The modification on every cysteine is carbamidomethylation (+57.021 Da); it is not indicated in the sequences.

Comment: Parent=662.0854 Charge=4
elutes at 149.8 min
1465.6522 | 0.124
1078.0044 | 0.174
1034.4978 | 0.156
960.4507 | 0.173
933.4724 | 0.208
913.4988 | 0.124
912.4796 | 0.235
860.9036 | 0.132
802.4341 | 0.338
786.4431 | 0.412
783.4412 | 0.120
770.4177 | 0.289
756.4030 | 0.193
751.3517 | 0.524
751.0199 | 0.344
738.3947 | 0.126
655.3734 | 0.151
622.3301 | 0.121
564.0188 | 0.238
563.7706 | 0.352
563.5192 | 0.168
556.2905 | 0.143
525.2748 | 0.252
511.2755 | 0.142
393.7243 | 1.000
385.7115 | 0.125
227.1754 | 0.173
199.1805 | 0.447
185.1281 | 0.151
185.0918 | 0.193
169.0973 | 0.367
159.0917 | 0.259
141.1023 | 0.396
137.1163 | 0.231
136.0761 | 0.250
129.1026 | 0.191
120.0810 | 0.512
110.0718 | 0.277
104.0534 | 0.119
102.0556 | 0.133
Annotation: y7 at 786.4431, y7(2+) at 393.7243, y11(2+) at 622.3301, y17(2+) at 960.4507, y20(3+) at 751.0199, b2 at 227.1754, a2 at 199.1805, imm(M) at 104.0534, imm(F) at 120.0810, y20(3+)+i at 751.3517
Sequence: LLPAPSFSLDDMDVDKDPGGMLRR - 0.60; else none of these - 0.40
Precursor neutral mass: 2644.312 Da

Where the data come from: Species: Homo sapiens. Recorded for this sample: material: prostate tissue, FFPE radical prostatectomy; extract: whole cell protein extract, FASP digest; method: super-SILAC spike-in, SAX fractionation, Q Exactive. Enzymatic digestion was performed using trypsin. MS/MS fragmentation: HCD.